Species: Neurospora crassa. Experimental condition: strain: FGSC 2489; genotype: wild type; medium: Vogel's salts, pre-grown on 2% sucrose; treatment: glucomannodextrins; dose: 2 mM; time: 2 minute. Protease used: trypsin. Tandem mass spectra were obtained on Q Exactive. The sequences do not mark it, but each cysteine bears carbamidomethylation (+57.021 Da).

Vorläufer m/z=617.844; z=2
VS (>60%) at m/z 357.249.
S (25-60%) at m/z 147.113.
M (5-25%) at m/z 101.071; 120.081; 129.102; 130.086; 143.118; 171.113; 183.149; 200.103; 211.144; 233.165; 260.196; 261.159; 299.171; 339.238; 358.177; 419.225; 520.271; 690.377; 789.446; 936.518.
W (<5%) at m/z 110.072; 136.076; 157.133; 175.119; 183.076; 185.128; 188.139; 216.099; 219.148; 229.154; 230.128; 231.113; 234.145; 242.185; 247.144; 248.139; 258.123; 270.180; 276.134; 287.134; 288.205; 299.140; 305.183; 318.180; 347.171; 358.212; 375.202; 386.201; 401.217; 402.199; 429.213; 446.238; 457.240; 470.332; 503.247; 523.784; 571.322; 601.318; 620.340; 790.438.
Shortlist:
  VAQFVAVTNASK (confidence 99%)
Chemical formula: C55H91N15O17 | Calculated monoisotopic mass: 1233.6717 Da | Explained intensity: 45% | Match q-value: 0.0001 | Protein match: Defective in cullin neddylation protein (NCU05716, Q7SB96) | Position in protein: 16-27 | Taxon: Neurospora crassa | Stretches of unproven order: V1-A2, A6-V7
Assignments:
- y1 +K, 147.11
- y2 +S, 234.15
- y3 +A, 305.18
- y4 +N, 419.23
- y5 +T, 520.27
- y7 +AV, 690.38
- y8 +V, 789.45
- y9 +F, 936.52
- b2 +VA, 171.11
- b3 +Q, 299.17
- b4 +F, 446.24
- y1-18, 129.10
- y1-17, 130.09
- y4-18, 401.22
- y4-17, 402.20
- y5-17, 503.25
- y10-18(2+), 523.78
- b4-17, 429.21
- a2, 143.12
- VAV internal, 270.18
- TNA internal, 287.13
- FVA internal, 318.18
- AQF internal, 347.17
- QFV internal, 375.20
- AVTN internal, 386.20
- Q immonium, 101.07
- F immonium, 120.08